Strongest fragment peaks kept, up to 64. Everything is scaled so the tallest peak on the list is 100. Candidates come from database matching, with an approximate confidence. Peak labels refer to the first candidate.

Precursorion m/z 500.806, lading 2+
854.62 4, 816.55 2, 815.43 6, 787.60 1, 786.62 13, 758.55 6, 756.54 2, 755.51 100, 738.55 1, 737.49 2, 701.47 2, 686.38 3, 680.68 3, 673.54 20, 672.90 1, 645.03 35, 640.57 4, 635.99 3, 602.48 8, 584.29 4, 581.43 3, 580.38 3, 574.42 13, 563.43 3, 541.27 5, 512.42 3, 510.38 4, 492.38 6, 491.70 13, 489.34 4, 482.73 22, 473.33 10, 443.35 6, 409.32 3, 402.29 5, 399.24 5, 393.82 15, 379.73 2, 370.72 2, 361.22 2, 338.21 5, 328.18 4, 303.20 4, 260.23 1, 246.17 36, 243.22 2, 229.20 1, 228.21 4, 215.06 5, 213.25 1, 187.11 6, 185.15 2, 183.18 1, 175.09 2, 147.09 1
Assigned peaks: 246.17 y2 +VK; 361.22 y3 +D; 489.34 y4 +K; 602.48 y5 +L; 673.54 y6 +A; 786.62 y7 +I; 393.82 y7 2+; 215.06 b2 +DV; 328.18 b3 +I; 399.24 b4 +A; 512.42 b5 +L; 640.57 b6 +K; 755.51 b7 +D; 854.62 b8 +V; 228.21 y2-H2O; 737.49 b7-H2O; 187.11 a2; 491.70 precursor-H2O 2+; 756.54 b7 iso1; 787.60 y7 iso1
Plausible peptides:
1) DVIALKDVK (very high)
Chemical formula: C45H81N11O14; Intensity explained: 59%; Backbone bonds with an ion: 7 of 8; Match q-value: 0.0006; Species: Staphylococcus aureus; Precursor neutral mass: 999.597 Da

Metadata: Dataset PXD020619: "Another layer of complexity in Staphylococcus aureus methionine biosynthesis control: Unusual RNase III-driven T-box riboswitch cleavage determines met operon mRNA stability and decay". Species sampled: Staphylococcus aureus subsp. aureus str. Newman. Experimental condition: strain: Newman; material: cells; medium: chemically defined medium without methionine; treatment: methionine addition after methionine deprivation; dose: 10 mM methionine. For digestion, trypsin was used. Fragments were measured at unit resolution, so match them within 0.5 m/z.